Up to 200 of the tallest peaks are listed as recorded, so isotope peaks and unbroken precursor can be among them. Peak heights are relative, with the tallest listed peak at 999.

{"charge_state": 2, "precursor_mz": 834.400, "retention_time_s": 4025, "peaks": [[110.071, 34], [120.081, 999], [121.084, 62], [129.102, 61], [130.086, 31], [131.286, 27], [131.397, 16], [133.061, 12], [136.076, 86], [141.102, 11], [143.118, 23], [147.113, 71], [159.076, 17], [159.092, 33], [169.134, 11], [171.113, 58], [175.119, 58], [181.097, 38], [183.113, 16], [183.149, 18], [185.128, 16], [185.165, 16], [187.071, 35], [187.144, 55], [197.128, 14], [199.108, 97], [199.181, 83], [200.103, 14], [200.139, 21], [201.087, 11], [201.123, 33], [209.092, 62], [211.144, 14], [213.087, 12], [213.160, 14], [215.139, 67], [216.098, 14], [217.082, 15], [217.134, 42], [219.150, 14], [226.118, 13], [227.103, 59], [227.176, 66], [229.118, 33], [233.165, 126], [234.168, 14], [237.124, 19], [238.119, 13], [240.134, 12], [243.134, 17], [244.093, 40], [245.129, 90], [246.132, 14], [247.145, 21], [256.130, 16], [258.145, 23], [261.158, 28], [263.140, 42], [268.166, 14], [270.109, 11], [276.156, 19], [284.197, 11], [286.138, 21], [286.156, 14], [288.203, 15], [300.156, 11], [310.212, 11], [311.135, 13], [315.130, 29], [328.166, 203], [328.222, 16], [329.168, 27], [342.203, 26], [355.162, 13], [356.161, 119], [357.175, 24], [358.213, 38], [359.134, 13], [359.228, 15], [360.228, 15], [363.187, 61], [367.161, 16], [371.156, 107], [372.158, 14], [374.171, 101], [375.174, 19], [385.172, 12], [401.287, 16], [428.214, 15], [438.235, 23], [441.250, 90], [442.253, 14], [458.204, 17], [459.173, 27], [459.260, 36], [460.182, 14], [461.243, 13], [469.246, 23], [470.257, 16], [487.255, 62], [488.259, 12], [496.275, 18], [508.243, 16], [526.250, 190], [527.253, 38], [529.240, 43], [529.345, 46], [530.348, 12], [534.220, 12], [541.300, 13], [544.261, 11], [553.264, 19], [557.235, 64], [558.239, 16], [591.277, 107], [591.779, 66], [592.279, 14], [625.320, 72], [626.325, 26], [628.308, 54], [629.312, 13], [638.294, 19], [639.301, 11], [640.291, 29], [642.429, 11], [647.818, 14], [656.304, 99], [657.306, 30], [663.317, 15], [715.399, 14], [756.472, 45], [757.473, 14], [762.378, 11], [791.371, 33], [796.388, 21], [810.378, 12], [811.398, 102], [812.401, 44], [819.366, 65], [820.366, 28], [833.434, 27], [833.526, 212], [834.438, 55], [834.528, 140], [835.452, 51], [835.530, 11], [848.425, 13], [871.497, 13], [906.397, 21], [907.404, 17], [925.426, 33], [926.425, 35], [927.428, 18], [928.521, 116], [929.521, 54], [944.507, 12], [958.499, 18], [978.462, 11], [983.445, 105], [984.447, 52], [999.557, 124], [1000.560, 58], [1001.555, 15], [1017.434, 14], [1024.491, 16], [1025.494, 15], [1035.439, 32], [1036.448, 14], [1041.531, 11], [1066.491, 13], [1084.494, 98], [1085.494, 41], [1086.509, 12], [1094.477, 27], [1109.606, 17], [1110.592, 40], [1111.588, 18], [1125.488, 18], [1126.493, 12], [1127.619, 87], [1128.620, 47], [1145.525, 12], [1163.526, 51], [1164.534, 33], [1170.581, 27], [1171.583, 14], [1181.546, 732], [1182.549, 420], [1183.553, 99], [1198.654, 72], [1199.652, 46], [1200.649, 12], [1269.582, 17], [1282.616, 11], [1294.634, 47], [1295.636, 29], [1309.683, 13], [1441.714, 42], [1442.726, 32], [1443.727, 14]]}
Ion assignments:
Imm-F	120.081
Imm-F M+1	121.084
y1-H2O	129.102
y1-NH3	130.086
Imm-Y	136.076
y1	147.113
int. TG	159.076
Imm-W	159.092
int. LP-CO	183.149
a2	199.108
b2-H2O	209.092
int. LP	211.144
int. SE	217.082
int. PF-CO	217.134
b2	227.103
int. FL-CO	233.165
int. FL-CO M+1	234.168
int. PTG-H2O	238.119
int. PF	245.129
int. PF M+1	246.132
int. PTG	256.130
y2-H2O	258.145
int. FL	261.158
int. VY	263.140
y2	276.156
int. WV	286.156
b3-H2O	356.161
int. PFL	358.213
int. GDW	359.134
y3	363.187
int. PTGD	371.156
int. PTGD M+1	372.158
b3	374.171
b3 M+1	375.174
int. GDWV	458.204
a4	459.260
int. TGDW	460.182
b4-H2O	469.246
b4	487.255
b4 M+1	488.259
y4-H2O	508.243
y4	526.250
y4 M+1	527.253
int. PTGDW	557.235
int. PTGDW M+1	558.239
y10++	591.277
y10++ M+1	591.779
y10++ M+2	592.279
y5	625.320
y5 M+1	626.325
y11++	647.818
int. PTGDWV	656.304
int. PTGDWV M+1	657.306
y6	811.398
y6 M+1	812.401
y7	926.425
y7 M+1	927.428
y8	983.445
y8 M+1	984.447
y9-H2O	1066.491
y9	1084.494
y9 M+1	1085.494
y10	1181.546
y10 M+1	1182.549
y10 M+2	1183.553
y11	1294.634
y11 M+1	1295.636
Proposed peptide: EPFLPTGDWVYSEK
Chance of being right: 99%
Calculated mass: 1666.7879 Da | Backbone bonds with an ion: 12 of 13 | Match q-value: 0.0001 | Species: Dehalobacter restrictus | Neutral mass: 1666.785 Da | Residues whose order the peaks leave open: E1-P2
Probably co-isolated: LLDEAQAGDNIGALLR [z=2] - y1 175.119, b2 227.176, y2 288.203, b3 342.203, y3 401.287, y5 529.345, y6 642.429, y7 756.472, y8 871.497, y9 928.521, y10 999.557, y11 1127.619, y12 1198.654, y14 1442.726

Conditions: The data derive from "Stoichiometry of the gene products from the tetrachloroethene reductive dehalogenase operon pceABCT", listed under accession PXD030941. Sample: Dehalobacter restrictus. Sonication lysis, ultracentrifugation into soluble and membrane fractions, RapiGest, reduction/alkylation, Trypsin/LysC digestion, C18 stage tip; nanoLC C18 150 min gradient on Orbitrap Exploris 480, DDA top10 HCD. Protease for the digest: trypsin. MS/MS on Orbitrap Exploris 480, fragmentation by HCD.